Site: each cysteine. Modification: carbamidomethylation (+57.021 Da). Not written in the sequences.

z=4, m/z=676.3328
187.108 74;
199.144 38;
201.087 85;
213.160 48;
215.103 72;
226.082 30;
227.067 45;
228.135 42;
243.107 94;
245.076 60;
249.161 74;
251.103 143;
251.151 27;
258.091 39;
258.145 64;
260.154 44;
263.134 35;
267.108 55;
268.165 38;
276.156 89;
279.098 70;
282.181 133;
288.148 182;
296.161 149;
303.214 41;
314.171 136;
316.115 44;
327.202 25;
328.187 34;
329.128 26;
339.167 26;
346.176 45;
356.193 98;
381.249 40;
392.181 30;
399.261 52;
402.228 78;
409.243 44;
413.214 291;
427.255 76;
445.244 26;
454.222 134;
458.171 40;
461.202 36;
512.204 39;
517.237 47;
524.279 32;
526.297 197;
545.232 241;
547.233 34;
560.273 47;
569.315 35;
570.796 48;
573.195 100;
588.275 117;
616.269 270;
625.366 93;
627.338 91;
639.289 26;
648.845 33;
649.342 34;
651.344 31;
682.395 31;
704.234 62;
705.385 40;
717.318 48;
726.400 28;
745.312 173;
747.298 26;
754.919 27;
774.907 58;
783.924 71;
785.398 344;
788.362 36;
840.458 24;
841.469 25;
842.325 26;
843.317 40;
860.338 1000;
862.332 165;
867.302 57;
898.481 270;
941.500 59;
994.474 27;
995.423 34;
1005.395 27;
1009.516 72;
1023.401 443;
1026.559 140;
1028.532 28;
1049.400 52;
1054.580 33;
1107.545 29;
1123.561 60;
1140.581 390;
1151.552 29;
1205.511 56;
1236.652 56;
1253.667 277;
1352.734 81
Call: RMPCAEDYLS(fo)VVLNQLCVLHEK, probability 0.85
Modified residues: formylation on S10 | Formula: C116H188N32O36S3 | Mass error: -0.2 ppm | Intensity explained: 77% | Taxon: Homo sapiens | Precursor neutral mass: 2701.302 Da | Order taken from the database: R1-M2, P3-C4, N14-Q15, E21-K22
Fragment matches: int S(fo)V-CO = 187.108, int VV = 199.144, int AE = 201.087, int VL = 213.160, int S(fo)V = 215.103, int ED-H2O = 227.067, int LN = 228.135, int NQ = 243.107, int ED = 245.076, int DY-CO = 251.103, int LH = 251.151, int PC = 258.091, y2-H2O = 258.145, a2 = 260.154, int HE = 267.108, y2 = 276.156, int DY = 279.098, b2 = 288.148, int S(fo)VV-H2O = 296.161, int S(fo)VV = 314.171, int AED = 316.115, int VLN = 327.202, int LS(fo)V = 328.187, int PCA = 329.128, int LNQ = 356.193, int DYL = 392.181, y3 = 413.214, int LS(fo)VV = 427.255, int PCAE = 458.171, b8^2+ = 512.204, a4 = 517.237, y4 = 526.297, b4 = 545.232, y9^2+ = 570.796, int PCAED = 573.195, a5 = 588.275, b5 = 616.269, y5 = 625.366, y10^2+ = 627.338, a6 = 717.318, y12^2+ = 726.400, b6 = 745.312, y13-H2O^2+ = 774.907, y13^2+ = 783.924, y6 = 785.398, y14^2+ = 840.458, b7-H2O = 842.325, b7-NH3 = 843.317, b7 = 860.338, y7 = 898.481, b8-H2O = 1005.395, y8-NH3 = 1009.516, b8 = 1023.401, y9-NH3 = 1123.561, y9 = 1140.581, y10 = 1253.667, y11 = 1352.734

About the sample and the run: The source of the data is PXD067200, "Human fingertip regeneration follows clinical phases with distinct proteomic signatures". Organism: Homo sapiens. Sample conditions: material: wound fluid; clinical group: fingertip amputation wound; treatment: silicone finger cap. The protease here was trypsin. The measurements were made on Q Exactive HF.